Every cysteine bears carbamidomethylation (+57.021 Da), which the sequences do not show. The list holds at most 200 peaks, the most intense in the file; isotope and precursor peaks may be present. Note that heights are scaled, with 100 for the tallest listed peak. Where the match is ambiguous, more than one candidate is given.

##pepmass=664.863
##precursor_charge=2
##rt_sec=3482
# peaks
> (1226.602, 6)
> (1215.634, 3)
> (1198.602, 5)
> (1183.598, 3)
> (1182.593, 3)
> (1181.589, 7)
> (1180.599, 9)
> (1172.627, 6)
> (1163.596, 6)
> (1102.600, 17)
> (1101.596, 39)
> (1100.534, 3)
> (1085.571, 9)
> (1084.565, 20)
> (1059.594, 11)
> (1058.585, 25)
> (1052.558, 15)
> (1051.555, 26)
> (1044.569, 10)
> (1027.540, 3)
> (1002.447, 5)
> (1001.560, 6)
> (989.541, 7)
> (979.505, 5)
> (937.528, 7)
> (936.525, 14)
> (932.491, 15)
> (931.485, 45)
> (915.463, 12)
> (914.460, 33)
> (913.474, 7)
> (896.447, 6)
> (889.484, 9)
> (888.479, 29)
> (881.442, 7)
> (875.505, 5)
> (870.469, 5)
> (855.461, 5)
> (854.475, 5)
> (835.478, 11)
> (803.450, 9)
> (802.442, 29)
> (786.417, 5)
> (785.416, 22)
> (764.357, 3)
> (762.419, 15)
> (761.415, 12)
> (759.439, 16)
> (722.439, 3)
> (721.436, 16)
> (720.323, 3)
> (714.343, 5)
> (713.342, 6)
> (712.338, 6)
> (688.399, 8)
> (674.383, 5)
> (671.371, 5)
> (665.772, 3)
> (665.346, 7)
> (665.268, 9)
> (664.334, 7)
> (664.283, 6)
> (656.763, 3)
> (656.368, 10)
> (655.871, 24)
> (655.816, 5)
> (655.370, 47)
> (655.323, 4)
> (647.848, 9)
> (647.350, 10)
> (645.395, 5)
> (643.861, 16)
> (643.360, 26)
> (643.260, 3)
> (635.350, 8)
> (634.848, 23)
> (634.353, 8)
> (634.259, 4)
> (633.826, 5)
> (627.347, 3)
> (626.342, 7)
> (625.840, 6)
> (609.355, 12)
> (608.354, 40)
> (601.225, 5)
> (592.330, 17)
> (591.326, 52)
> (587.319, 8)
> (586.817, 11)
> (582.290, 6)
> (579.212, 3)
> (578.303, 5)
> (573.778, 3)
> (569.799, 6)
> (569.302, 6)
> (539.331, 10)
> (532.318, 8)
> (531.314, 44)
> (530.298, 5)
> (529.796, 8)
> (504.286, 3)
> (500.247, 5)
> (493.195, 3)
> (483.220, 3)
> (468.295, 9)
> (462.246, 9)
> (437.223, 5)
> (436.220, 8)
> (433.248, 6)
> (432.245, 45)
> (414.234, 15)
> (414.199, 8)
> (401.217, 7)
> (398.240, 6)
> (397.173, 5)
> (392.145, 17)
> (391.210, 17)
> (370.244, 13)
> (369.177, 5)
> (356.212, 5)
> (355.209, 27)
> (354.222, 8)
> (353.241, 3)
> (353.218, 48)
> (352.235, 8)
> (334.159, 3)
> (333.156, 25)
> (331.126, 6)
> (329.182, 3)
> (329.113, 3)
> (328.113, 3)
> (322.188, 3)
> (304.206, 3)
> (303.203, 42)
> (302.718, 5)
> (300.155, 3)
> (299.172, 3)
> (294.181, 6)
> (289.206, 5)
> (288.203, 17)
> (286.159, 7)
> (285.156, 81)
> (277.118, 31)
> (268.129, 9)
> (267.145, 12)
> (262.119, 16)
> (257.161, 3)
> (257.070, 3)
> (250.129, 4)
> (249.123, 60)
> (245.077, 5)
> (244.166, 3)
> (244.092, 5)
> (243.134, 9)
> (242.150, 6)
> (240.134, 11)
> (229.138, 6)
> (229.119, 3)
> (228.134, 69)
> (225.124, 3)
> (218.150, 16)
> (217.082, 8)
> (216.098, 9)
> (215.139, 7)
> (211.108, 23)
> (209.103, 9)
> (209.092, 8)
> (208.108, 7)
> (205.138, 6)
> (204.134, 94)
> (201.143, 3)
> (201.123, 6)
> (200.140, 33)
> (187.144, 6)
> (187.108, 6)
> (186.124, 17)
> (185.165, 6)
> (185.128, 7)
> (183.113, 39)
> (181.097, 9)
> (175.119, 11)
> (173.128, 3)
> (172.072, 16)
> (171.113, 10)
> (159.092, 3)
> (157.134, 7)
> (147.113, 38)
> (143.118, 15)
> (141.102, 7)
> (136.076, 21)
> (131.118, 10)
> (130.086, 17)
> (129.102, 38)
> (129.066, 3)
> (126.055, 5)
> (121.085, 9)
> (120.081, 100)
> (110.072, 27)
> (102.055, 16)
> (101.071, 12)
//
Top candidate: LNGLENR(cit)VEVGK
Confidence in the match: high, 99%
Mods: citrullination on R7
Calculated monoisotopic mass: 1327.7096 Da
Matched intensity: 38%
Precursor neutral mass: 1327.711 Da
Annotation: 147.11 is y1, 204.13 is y2, 303.20 is y3, 432.25 is y4, 531.31 is y5, 688.40 is y6, 802.44 is y7, 931.49 is y8, 1044.57 is y9, 1101.60 is y10, 1215.63 is y11, 228.13 is b2, 285.16 is b3, 398.24 is b4, 129.10 is y1-H2O, 130.09 is y1-NH3, 186.12 is y2-H2O, 187.11 is y2-NH3, 414.23 is y4-H2O, 671.37 is y6-NH3, 785.42 is y7-NH3, 913.47 is y8-H2O, 914.46 is y8-NH3, 1027.54 is y9-NH3, 1084.57 is y10-NH3, 1198.60 is y11-NH3, 211.11 is b2-NH3, 267.15 is b3-H2O, 268.13 is b3-NH3, 200.14 is a2, 257.16 is a3, 370.24 is a4, 300.16 is internal-GLE, 414.20 is internal-NGLE, 500.25 is internal-ENR(cit)V, 102.06 is imm E, 201.14 is a2 M+1, 205.14 is y2 M+1, 229.14 is b2 M+1, 286.16 is b3 M+1, 304.21 is y3 M+1, 433.25 is y4 M+1, 532.32 is y5 M+1, 786.42 is y7-NH3 M+1, 803.45 is y7 M+1, 915.46 is y8-NH3 M+1, 932.49 is y8 M+1, 1085.57 is y10-NH3 M+1, 1102.60 is y10 M+1

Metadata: The sample was prepared from Homo sapiens. Experimental condition: material: saliva; clinical group: healthy; fraction: 8. The digestion used trypsin. The technique used to fragment the peptides was HCD.